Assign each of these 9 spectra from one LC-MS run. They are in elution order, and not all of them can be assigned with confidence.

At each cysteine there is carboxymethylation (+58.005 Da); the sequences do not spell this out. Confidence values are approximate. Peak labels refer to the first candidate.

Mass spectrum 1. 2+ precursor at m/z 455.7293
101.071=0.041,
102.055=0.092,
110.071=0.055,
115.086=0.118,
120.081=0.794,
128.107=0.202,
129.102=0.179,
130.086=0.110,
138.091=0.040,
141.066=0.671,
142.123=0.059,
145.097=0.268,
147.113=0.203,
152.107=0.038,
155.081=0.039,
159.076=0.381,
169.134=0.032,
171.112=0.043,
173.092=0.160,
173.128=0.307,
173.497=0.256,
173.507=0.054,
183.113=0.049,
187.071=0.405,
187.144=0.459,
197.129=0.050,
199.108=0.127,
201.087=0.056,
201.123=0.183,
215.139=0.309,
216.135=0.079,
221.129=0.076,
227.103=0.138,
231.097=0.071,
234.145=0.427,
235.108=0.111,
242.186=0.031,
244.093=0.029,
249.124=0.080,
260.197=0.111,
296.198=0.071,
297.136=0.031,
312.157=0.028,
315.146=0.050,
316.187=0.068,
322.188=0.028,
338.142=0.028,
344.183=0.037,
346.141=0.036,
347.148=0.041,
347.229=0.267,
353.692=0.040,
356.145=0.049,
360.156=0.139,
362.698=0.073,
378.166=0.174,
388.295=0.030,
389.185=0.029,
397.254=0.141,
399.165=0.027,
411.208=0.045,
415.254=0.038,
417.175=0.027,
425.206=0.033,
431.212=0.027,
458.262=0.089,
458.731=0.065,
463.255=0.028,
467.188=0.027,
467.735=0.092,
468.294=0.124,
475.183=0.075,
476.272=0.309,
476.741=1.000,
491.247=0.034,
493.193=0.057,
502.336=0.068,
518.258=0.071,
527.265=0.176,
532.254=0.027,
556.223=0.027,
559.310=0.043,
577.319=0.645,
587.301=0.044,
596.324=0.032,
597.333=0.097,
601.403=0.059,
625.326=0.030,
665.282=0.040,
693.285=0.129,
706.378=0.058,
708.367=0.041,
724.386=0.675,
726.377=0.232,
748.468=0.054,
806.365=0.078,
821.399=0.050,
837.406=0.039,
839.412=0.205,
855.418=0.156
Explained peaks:
| m/z | ion |
|---|---|
| 102.055 | E immonium |
| 120.081 | F immonium |
| 129.102 | y1-H2O |
| 130.086 | y1-NH3 |
| 147.113 | y1 |
| 159.076 | a2 |
| 187.071 | b2 |
| 216.135 | y2-H2O |
| 234.145 | y2 |
| 344.183 | internal TEI |
| 347.229 | y3 |
| 353.692 | y6-H2O 2+ |
| 360.156 | internal FTE-H2O |
| 362.698 | y6 2+ |
| 378.166 | internal FTE |
| 411.208 | y7-H2O 2+ |
| 417.175 | b4-H2O |
| 431.212 | internal TEIS |
| 458.262 | y4-H2O |
| 476.272 | y4 |
| 491.247 | internal FTEI |
| 493.193 | internal DFTE |
| 559.310 | y5-H2O |
| 577.319 | y5 |
| 706.378 | y6-H2O |
| 724.386 | y6 |
| 821.399 | y7-H2O |
| 839.412 | y7 |
Best match: ADFTEISK (high, 99%)
Precursor error: -0.3 ppm | Matched intensity: 42% | Precursor neutral mass: 909.444 Da
Looks chimeric with: VTLTPEEEAHLK (3+, m/z 456.25): b2 201.123, y2 260.197, y3 397.254, b4 415.254, y4 468.294, y5 597.333, y6 726.377, y7 855.418

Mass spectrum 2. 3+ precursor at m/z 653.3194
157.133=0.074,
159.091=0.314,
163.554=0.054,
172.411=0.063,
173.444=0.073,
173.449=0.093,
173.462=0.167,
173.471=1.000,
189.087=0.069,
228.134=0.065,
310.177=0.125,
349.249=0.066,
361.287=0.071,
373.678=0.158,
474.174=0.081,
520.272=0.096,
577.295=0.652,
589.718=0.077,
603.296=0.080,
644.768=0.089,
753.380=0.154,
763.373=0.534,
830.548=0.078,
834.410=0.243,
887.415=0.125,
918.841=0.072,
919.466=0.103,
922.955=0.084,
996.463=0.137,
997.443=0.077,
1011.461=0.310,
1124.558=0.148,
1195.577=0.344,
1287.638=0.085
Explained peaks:
| m/z | ion |
|---|---|
| 157.133 | a2 |
| 159.091 | W immonium |
| 189.087 | internal TS |
| 373.678 | y7-NH3 2+ |
| 520.272 | y5 |
| 577.295 | y6 |
| 763.373 | y7 |
| 834.410 | y8 |
| 887.415 | y17 2+ |
| 1011.461 | b10 |
| 1195.577 | b12 |
Best match: LAVTSHGSPCLAWGSSQAK (fairly high, 90%)
Precursor error: +0.0 ppm | Matched intensity: 49% | Precursor neutral mass: 1956.936 Da

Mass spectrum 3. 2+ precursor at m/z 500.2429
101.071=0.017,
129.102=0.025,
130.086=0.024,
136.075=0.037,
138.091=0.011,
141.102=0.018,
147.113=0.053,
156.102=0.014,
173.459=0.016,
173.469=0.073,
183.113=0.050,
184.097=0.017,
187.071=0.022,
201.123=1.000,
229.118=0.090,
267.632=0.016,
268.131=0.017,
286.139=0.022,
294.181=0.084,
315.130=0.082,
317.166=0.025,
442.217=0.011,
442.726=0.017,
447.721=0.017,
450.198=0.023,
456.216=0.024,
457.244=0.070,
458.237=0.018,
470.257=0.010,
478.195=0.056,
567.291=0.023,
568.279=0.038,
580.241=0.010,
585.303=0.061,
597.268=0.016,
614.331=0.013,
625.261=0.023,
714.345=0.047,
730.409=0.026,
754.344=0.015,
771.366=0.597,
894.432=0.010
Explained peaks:
| m/z | ion |
|---|---|
| 101.071 | Q immonium |
| 129.102 | y1-H2O |
| 130.086 | y1-NH3 |
| 136.075 | Y immonium |
| 147.113 | y1 |
| 187.071 | internal GE |
| 201.123 | a2 |
| 229.118 | b2 |
| 268.131 | b3-H2O |
| 286.139 | b3 |
| 294.181 | y2 |
| 315.130 | internal GEQ |
| 442.726 | y7 2+ |
| 457.244 | y3 |
| 478.195 | internal GEQY |
| 567.291 | y4-H2O |
| 568.279 | y4-NH3 |
| 585.303 | y4 |
| 714.345 | y5 |
| 754.344 | y6-NH3 |
| 771.366 | y6 |
Best match: DLGEQYFK (high, 99%)
Precursor error: +0.3 ppm | Matched intensity: 84% | Precursor neutral mass: 998.471 Da

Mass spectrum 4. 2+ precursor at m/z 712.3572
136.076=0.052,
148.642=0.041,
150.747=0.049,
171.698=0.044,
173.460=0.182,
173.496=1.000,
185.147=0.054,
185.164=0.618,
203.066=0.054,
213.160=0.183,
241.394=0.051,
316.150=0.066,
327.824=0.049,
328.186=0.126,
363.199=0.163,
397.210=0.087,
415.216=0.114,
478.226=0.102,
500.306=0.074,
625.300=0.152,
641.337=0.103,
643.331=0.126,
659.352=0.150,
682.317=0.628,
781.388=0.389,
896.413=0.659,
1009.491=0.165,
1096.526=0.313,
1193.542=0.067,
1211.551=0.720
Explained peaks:
| m/z | ion |
|---|---|
| 185.164 | a2 |
| 203.066 | internal DS |
| 213.160 | b2 |
| 316.150 | internal DSL |
| 328.186 | b3 |
| 363.199 | y3 |
| 397.210 | b4-H2O |
| 415.216 | b4 |
| 478.226 | y4 |
| 625.300 | y5 |
| 643.331 | b6 |
| 682.317 | y6 |
| 781.388 | y7 |
| 896.413 | y8 |
| 1009.491 | y9 |
| 1096.526 | y10 |
| 1193.542 | y11-H2O |
| 1211.551 | y11 |
Best match: LVDSLDVGFDTSR (high, 99%)
Precursor error: +0.5 ppm | Matched intensity: 72% | Precursor neutral mass: 1422.700 Da

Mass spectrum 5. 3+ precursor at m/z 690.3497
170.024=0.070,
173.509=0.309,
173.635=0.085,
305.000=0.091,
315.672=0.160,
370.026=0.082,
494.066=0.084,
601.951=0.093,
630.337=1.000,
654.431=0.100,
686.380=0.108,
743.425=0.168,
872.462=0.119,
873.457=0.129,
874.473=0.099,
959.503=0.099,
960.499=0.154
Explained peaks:
| m/z | ion |
|---|---|
| 315.672 | y5 2+ |
| 630.337 | y5 |
| 686.380 | b6 |
| 743.425 | y6 |
| 872.462 | y7 |
| 873.457 | y7 iso1 |
| 959.503 | y8 |
Best match: LTETQIFNYSEIPNFPR (fairly high, 90%)
Precursor error: +0.3 ppm | Matched intensity: 60% | Taxon: Sus scrofa | Precursor neutral mass: 2068.027 Da

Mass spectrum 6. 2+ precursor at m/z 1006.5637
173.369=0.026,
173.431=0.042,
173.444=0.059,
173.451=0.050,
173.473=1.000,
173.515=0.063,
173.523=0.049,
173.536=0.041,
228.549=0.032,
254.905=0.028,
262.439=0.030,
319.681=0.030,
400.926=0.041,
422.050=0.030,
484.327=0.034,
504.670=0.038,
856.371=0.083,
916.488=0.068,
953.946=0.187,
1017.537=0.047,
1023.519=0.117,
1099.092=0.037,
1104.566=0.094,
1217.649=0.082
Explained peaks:
| m/z | ion |
|---|---|
| 916.488 | y8 |
| 1017.537 | y9 |
| 1104.566 | y10 |
| 1217.649 | y11 |
Best match: LVIGQNGILSTPAVSCIIR (low, 60%)
Precursor neutral mass: 2011.113 Da

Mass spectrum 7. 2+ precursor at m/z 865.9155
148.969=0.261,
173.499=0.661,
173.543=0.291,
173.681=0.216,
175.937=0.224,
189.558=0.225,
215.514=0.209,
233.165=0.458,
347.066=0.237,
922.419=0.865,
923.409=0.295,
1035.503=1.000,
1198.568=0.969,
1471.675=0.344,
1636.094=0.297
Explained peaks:
| m/z | ion |
|---|---|
| 233.165 | a2 |
| 922.419 | y8 |
| 1035.503 | y9 |
| 1198.568 | y10 |
Best match: LFSNAYLMDLGGCIR (low, 60%)
Precursor neutral mass: 1729.816 Da

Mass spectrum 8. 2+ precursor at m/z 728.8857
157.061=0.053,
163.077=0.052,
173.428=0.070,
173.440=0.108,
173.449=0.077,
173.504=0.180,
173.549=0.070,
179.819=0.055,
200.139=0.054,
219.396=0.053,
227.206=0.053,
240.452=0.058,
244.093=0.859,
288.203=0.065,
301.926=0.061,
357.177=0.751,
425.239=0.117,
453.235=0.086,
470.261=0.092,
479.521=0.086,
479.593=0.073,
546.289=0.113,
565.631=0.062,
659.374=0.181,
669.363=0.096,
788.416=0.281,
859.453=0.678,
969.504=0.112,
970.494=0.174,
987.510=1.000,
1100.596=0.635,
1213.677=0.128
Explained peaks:
| m/z | ion |
|---|---|
| 244.093 | b3 |
| 357.177 | b4 |
| 470.261 | b5 |
| 969.504 | y8-H2O |
| 987.510 | y8 |
| 1100.596 | y9 |
| 1213.677 | y10 |
Best match: DAGLLNQLQELDK (medium, 80%) or DAGLLQNLQELDK (very low, 10%)
Precursor neutral mass: 1455.757 Da

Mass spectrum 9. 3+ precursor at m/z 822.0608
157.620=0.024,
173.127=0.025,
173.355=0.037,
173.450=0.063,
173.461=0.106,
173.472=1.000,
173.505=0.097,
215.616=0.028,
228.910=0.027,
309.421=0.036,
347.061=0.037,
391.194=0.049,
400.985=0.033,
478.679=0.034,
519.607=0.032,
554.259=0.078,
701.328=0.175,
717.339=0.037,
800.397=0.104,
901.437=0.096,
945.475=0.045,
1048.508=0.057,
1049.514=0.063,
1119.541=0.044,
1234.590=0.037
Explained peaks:
| m/z | ion |
|---|---|
| 391.194 | y3 |
| 554.259 | y4 |
| 701.328 | y5 |
| 800.397 | y6 |
| 901.437 | y7 |
| 945.475 | b10 |
| 1048.508 | y8 |
| 1049.514 | y8 iso1 |
| 1119.541 | y9 |
| 1234.590 | y10 |
Best match: AGFALDEGLASPTDAFTVFYSER (fairly high, 90%)
Precursor error: +0.5 ppm | Matched intensity: 32% | Precursor neutral mass: 2463.161 Da

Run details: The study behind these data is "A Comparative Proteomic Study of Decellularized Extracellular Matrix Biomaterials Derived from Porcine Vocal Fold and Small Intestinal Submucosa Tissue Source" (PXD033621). Sample source (organism): Sus scrofa. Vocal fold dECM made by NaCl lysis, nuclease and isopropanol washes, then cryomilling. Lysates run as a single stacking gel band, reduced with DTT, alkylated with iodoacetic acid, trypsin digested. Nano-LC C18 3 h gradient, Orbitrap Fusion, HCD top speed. Experimental condition: material: vocal fold; treatment: native (not decellularized). Proteins were digested with trypsin. Mass spectrometer used: Orbitrap Fusion.